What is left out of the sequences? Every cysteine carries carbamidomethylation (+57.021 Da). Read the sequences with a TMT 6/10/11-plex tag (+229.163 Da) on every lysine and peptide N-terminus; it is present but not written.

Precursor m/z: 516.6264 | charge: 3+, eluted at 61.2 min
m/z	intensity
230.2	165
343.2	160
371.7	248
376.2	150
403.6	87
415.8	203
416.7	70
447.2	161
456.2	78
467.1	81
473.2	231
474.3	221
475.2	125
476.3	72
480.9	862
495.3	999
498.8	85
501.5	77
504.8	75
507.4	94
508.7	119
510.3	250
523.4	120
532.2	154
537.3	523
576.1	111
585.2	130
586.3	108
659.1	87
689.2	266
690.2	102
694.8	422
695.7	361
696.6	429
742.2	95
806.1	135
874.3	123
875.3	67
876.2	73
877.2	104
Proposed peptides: {"DELSAQAEVK": "60%", "something else": "40%"}
Measured neutral mass: 1546.857 Da
Peak annotations:
mz,ion
376.2,y1
874.3,y6
480.9,y7++
537.3,b8++
456.2,b2-H2O
875.3,y6 M+1

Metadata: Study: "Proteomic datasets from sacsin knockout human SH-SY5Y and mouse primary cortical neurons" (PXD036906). Source organism: Mus musculus. The enzyme used for digestion was trypsin. Method used for fragmentation: CID. Fragment tolerance: 0.5 m/z.